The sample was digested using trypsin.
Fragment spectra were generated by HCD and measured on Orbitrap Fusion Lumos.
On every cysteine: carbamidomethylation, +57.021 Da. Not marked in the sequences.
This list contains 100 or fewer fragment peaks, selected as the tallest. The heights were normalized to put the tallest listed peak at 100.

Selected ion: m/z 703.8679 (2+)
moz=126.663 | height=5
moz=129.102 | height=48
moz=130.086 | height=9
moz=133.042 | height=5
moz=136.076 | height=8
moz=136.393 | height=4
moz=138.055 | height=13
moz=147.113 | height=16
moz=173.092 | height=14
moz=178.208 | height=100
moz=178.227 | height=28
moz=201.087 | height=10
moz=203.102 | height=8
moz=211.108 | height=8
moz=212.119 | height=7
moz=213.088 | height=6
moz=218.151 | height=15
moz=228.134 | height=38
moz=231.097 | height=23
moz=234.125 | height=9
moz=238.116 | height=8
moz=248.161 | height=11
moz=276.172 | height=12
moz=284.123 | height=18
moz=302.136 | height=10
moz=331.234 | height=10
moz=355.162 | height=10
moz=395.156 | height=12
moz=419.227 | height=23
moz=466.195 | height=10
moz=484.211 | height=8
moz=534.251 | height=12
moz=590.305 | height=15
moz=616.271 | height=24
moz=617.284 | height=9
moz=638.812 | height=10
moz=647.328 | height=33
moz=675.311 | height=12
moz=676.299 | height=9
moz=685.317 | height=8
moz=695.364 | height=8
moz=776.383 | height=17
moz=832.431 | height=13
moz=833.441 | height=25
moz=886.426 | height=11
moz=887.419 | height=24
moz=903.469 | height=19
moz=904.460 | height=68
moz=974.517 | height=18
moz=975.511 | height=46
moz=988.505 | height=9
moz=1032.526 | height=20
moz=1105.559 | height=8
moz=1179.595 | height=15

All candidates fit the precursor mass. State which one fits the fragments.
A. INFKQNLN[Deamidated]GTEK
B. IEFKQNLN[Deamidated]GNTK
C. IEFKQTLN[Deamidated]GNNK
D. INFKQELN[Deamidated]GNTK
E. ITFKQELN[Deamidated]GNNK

Best fit: D
Number of matched b and y ions: 7 for A, 6 for B, 4 for C, 11 for D and 4 for E.

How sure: almost certain
Identified fragments: y1-H2O (129.102) | b2 (228.134) | y6 (647.328) | y8-NH3 (887.419) | y4 (419.227) | y9 (1032.526) | y7 (776.383) | y1 (147.113) | y10^2+ (590.305) | y10 (1179.595) | y5 (534.251) | y2 (248.161) | y8-H2O (886.426) | y11-NH3^2+ (638.812) | y1-NH3 (130.086) | b8 (988.505) | precursor-NH3^2+ (695.364) | b2-NH3 (211.108)